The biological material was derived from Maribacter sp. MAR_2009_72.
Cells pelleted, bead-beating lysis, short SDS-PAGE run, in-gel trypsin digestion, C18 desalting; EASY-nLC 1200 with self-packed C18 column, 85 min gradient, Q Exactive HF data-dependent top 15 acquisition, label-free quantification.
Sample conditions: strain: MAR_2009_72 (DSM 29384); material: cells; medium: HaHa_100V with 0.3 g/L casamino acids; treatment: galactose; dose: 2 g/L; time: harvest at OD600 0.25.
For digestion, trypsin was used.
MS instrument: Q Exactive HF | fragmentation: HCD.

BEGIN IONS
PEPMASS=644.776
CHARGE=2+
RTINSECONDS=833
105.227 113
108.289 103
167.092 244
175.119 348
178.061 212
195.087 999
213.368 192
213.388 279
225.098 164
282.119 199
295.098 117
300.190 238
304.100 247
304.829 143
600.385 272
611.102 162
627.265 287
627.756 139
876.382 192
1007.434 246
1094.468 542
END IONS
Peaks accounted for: 175.119 [y1] | 1007.434 [y8] | 1094.468 [y9] | 195.087 [b2] | 282.119 [b3] | 167.092 [a2] | 225.098 [int. HS]
Possible identities:
- GHSMSDAQHYR	0.90
Formula: C52H77N19O18S
Intensity explained: 50%
Cleavages seen: 3 of 10
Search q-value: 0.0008
Observed mass: 1287.537 Da